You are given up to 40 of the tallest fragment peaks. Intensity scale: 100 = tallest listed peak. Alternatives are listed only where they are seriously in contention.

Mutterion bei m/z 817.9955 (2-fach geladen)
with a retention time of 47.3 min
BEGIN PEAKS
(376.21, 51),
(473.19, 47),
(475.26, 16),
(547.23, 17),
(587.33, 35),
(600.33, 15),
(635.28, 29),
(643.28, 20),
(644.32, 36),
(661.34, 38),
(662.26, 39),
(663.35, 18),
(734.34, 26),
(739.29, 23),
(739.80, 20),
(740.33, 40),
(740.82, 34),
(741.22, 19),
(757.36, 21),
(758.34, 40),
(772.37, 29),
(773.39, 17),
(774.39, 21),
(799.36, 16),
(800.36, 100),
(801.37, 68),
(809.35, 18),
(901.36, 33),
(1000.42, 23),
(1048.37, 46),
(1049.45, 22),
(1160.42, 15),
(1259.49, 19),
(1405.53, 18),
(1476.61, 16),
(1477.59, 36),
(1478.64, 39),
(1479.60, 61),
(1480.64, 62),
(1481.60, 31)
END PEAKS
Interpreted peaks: 376.21 is y1 +K(+229.16) | 475.26 is y2 +V | 635.28 is y3 +C(+57.02) | 734.34 is y4 +V | 1048.37 is y7 +GQE | 587.33 is b1 +(+229.16)-K(+229.16) | 644.32 is b2 +G | 772.37 is b3 +Q | 901.36 is b4 +E | 1000.42 is b5 +V | 1160.42 is b6 +C(+57.02) | 1259.49 is b7 +V | 773.39 is b3 isotope | 1049.45 is y7 isotope
Candidates:
  (+229.16)-K(+229.16)GQEVC(+57.02)VK(+229.16)	secure
Modified residues: a TMT 6/10/11-plex tag on the N-terminus, a TMT 6/10/11-plex tag on K1, carbamidomethylation on C6 and a TMT 6/10/11-plex tag on K8
Chemical formula: C63[13C]12H130N15[15N]3O19S
Precursor mass error: -1.8 ppm
Explained intensity: 31%
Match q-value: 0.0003
Precursor neutral mass: 1633.976 Da

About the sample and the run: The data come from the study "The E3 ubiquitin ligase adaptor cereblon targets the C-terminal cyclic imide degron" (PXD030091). The study's record names Homo sapiens and Bos taurus. The study maps C-terminal cyclic imide post-translational modifications in proteins and tests whether the E3 ligase adaptor cereblon recognises them as degrons. Proteomes of tissues (red blood cells, bovine lens) and human cell lines were profiled by TMT-labelled quantitative proteomics to see how cereblon regulates these modifications globally. Conditions of this sample: strain: MM.1S; material: cultured cells; extract: tryptic peptides, high-pH reversed-phase fraction; fraction: 14. For digestion, trypsin was used. Instrument: Orbitrap Fusion Lumos (fragmentation by CID). Fragment masses are of low resolution, good to about 0.5 m/z.